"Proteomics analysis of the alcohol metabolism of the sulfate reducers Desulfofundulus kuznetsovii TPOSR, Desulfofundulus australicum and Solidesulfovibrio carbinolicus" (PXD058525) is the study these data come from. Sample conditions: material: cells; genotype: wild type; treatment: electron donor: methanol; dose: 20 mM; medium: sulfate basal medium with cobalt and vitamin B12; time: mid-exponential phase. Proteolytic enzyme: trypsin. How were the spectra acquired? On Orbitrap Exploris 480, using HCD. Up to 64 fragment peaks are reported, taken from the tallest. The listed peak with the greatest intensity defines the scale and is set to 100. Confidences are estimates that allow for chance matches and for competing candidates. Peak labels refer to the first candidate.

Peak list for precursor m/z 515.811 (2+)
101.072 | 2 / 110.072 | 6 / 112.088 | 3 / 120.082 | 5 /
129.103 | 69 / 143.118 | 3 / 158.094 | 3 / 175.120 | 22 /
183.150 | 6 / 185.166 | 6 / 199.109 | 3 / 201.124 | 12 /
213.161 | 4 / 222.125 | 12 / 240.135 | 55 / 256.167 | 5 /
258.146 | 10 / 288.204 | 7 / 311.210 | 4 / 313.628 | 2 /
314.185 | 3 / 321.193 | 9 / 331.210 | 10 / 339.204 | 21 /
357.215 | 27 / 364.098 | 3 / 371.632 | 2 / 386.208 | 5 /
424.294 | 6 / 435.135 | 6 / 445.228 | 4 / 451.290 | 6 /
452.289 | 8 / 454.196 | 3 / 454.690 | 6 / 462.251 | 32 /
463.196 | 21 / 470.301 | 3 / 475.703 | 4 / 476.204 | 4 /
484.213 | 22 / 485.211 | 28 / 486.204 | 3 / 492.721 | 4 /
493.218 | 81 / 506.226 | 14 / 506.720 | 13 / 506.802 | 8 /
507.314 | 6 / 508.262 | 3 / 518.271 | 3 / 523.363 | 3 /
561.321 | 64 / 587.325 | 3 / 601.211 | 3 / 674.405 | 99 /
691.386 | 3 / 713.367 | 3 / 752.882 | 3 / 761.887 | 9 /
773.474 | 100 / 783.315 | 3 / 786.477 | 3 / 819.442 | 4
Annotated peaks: y1 +R (175.120), y3 +GV (331.210), y4 +M (462.251), y5 +V (561.321), y6 +I (674.405), y7 +V (773.474), y8++ +K (451.290), b2 +EK (258.146), b3 +V (357.215), b4 +I (470.301), y1-NH3 (158.094), y3-NH3 (314.185), y4-NH3 (445.228), b2-H2O (240.135), b3-H2O (339.204), b4-H2O (452.289), p-H2O++ (506.802), int. VI-CO (185.166), int. VI (213.161), immonium R-NH3 (112.088)
Hits:
1. EKVIVMGVR | confident, 99%
Mods: none; Backbone bonds with an ion: 7 of 8; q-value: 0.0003; Neutral mass: 1029.607 Da; Order taken from the database: G7-V8